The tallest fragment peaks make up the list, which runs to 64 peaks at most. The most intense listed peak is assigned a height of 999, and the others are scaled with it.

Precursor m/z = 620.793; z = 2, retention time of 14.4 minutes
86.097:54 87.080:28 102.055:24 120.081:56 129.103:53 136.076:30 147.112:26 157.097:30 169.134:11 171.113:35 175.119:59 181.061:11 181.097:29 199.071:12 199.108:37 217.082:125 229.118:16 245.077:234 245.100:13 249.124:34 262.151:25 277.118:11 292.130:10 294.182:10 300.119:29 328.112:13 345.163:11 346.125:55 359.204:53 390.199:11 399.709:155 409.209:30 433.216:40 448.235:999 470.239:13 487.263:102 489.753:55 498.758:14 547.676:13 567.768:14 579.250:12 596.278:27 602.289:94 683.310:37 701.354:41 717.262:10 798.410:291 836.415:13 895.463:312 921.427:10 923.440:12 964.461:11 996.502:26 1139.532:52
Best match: DETPPVDQPSR (prob. 99%)
Theoretical neutral mass: 1239.5731 Da | Share of listed intensity explained: 80% | Backbone bonds with an ion: 9 of 10 | Organism: Homo sapiens | Order taken from the database: D1-E2
Peak assignments:
- imm. E, 102.06
- int(TP-CO), 171.11
- y1, 175.12
- int(TP-H2O), 181.10
- int(TP), 199.11
- a2, 217.08
- b2, 245.08
- y2, 262.15
- int(PPV), 294.18
- b3-H2O, 328.11
- b3, 346.13
- y3, 359.20
- y7²⁺, 399.71
- int(PPVD), 409.21
- y8²⁺, 448.24
- y4-NH3, 470.24
- y4, 487.26
- y9-H2O²⁺, 489.75
- y9²⁺, 498.76
- y5, 602.29
- y6, 701.35
- y7, 798.41
- y8, 895.46
- y9, 996.50

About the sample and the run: Organism(s): Homo sapiens. Recorded for this sample: run type: fraction series; strain: Hep3B; material: cells; health: hepatocellular carcinoma; method: Q Exactive, data-dependent LC-MS/MS; fraction: fraction 13. Method used for fragmentation: HCD.